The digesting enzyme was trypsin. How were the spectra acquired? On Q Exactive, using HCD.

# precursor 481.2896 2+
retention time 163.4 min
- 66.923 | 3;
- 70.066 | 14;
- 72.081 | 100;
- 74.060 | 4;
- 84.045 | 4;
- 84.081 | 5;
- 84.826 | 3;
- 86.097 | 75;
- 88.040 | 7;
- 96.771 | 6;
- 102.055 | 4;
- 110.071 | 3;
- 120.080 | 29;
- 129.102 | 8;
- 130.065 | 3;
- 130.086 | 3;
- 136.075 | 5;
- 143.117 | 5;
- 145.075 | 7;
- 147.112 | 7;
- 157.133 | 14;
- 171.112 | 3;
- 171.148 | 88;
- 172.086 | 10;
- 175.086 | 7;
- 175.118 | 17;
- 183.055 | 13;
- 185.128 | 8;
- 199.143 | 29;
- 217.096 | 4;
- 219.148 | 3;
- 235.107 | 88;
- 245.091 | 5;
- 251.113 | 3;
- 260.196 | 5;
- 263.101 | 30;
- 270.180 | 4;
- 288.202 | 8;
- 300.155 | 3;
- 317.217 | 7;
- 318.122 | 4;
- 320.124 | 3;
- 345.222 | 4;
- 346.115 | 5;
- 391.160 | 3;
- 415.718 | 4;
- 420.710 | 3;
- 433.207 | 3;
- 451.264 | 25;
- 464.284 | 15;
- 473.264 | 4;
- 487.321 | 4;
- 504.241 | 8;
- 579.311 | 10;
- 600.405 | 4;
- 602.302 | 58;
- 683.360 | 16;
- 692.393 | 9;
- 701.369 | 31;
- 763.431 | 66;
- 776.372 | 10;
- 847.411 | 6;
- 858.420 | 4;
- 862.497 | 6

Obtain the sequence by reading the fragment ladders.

The precursor is at m/z 481.2896, its charge is 2+, and its neutral mass is 960.565 Da.

y fragments, read from the C-terminus, starting with one water and one proton (19.018):
y1 147.112: +128.094 = K
y2 260.196: +113.084 = L/I
y3 317.217: +57.021 = G
y4 464.284: +147.067 = F
y5 579.311: +115.027 = D
y6 692.393: +113.082 = L/I
y7 763.431: +71.038 = A
y8 862.497: +99.066 = V
Mass difference, last y ion to MH+: 99.07 = V

In the b series, reading runs from the N-terminus and begins at a proton (1.007):
b2 199.143: +198.136 = tentatively V + V
b3 270.180: +71.037 = A

matched_peptide = VVAIDFGIK; calculated_mass = 960.564 Da. The steps do not tell L from I, so the letters chosen there are not shown by the ladders.

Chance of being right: 0.99
What each peak is:
- y1, 147.112
- y2, 260.196
- y3, 317.217
- y4, 464.284
- y5, 579.311
- y6, 692.393
- y7, 763.431
- y8, 862.497
- b2, 199.143
- b3, 270.180
- y1-H2O, 129.102
- y1-NH3, 130.086
- a2, 171.148
- internal VA-CO, 143.117
- internal AI-CO, 157.133
- internal VA, 171.112
- internal AI, 185.128
- internal DF-CO, 235.107
- internal DF, 263.101
- internal AID, 300.155
- internal DFG, 320.124
- internal IDFG, 433.207
- imm. V, 72.081
- imm. K-NH3, 84.081
- imm. L/I, 86.097
- imm. D, 88.040
- imm. F, 120.080